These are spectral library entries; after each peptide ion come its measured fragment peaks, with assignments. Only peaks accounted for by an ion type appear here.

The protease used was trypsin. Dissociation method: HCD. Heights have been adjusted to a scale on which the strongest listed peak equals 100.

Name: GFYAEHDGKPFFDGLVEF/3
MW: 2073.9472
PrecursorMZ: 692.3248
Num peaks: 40
102.055 19 Imm-E
110.071 14 Imm-H
120.081 100 Imm-F
136.076 31 Imm-Y
143.118 5 internal-GL-CO
166.086 78 y1
171.113 3 internal-GL
177.102 14 a2
201.124 7 internal-VE-CO
205.097 10 b2
217.134 15 internal-PF-CO
229.119 8 internal-VE
235.108 3 internal-YA
245.129 14 internal-PF
253.094 2 internal-HD
263.103 2 internal-FD
267.109 1 internal-EH
277.119 46 y2-H2O
286.140 4 internal-DGL
295.128 4 y2
320.124 4 internal-FDG
368.161 9 b3
392.197 4 internal-PFF
438.209 3 internal-HDGK
439.197 3 b4
507.224 11 internal-PFFD
564.245 3 internal-PFFDG
677.324 6 y12-NH3^2
698.820 3 b12^2
705.300 6 b6
747.328 2 b13-H2O^2
756.333 3 b13^2
775.839 3 b14-H2O^2
784.845 6 b14^2
820.326 9 b7
832.382 2 b15-H2O^2
841.387 5 b15^2
877.343 4 b8
1005.444 11 b9
1249.564 3 b11
Confidence: 0.99

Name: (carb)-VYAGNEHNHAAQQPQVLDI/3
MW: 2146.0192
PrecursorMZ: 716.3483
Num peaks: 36
101.071 31 Imm-Q
102.055 7 Imm-E
110.071 45 Imm-H
115.087 82 a1
129.066 6 internal-AG
132.102 43 y1
136.076 97 Imm-Y
143.082 24 b1
185.165 12 internal-VL-CO
198.124 12 internal-QP-CO
213.160 7 internal-VL
226.119 78 internal-QP
229.119 34 y2-H2O
247.129 62 y2
257.125 6 internal-QQ
306.145 32 b2
325.187 29 internal-PQV
354.178 9 internal-QQP
377.182 8 b3
533.229 12 b9^2
553.300 15 internal-PQVLD
568.747 10 b10^2
604.266 15 b11^2
659.780 10 b12-NH3^2
668.297 48 b12^2
723.812 21 b13-NH3^2
732.324 100 b13^2
780.854 11 b14^2
836.367 12 b15-NH3^2
844.880 27 b15^2
1065.450 15 b9
1136.488 10 b10
1207.525 11 b11
1335.583 16 b12
1446.620 7 b13-NH3
1463.642 23 b13
Confidence: 0.90

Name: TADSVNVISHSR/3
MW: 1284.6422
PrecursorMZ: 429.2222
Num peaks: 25
110.071 100 Imm-H
112.087 3 Imm-R-NH3
145.097 100 a2
158.093 4 y1-NH3
173.092 27 b2
175.119 38 y1
243.624 4 y4^2
256.093 4 internal-ADS-H2O
262.151 7 y2
274.104 5 internal-ADS
284.124 16 internal-DSV-H2O
288.120 3 b3
300.167 3 y5^2
301.150 4 internal-SVN
302.135 3 internal-DSV
399.209 7 y3
416.178 7 internal-DSVN
469.214 5 y4-NH3
486.242 47 y4
557.287 3 y10^2
599.327 52 y5
698.395 22 y6
795.406 3 y7-NH3
812.438 43 y7
911.508 4 y8
Confidence: 0.99